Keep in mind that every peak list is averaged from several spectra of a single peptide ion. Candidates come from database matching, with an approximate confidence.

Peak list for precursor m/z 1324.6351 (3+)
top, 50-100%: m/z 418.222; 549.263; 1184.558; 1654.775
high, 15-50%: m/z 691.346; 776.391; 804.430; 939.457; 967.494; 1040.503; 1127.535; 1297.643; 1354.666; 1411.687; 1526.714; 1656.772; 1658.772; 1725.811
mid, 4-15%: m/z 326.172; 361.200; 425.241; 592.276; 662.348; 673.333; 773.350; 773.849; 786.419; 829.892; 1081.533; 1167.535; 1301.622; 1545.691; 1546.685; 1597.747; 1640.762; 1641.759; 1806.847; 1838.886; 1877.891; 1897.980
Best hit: EHPDLVLYNGYDEIFASGLLAGADGGIGSTYNIMGWR 0.99
PTMs: none
Chemical formula: C179H263N45O56S
Calculated mass: 3970.8836 Da
Matched intensity: 95%
From protein: N-acetylneuraminate lyase (nanA, P0A6L4)
Organism: Escherichia coli
Residues whose order the peaks leave open: E1-L5, G10-Y11, D12-E13, F15-L19, W36-R37
Ions assigned: 326.172 [internal-PDL], 361.200 [y2], 418.222 [y3], 425.241 [internal-PDLV], 549.263 [y4], 592.276 [b5], 662.348 [y5], 673.333 [b6-H2O], 691.346 [b6], 773.350 [b13^2], 773.849 [b13^2 M+1], 776.391 [y6], 786.419 [b7-H2O], 804.430 [b7], 829.892 [b14^2], 939.457 [y7], 967.494 [b8], 1040.503 [y8], 1081.533 [b9], 1127.535 [y9], 1167.535 [y10-NH3], 1184.558 [y10], 1297.643 [y11], 1301.622 [b11], 1354.666 [y12], 1411.687 [y13], 1526.714 [y14], 1545.691 [b13], 1546.685 [b13 M+1], 1597.747 [y15], 1640.762 [b14-H2O], 1641.759 [b14-NH3], 1654.775 [y16], 1658.772 [b14], 1725.811 [y17], 1838.886 [y18]

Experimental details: Derived from Escherichia coli. The experiment used HCD for fragmentation.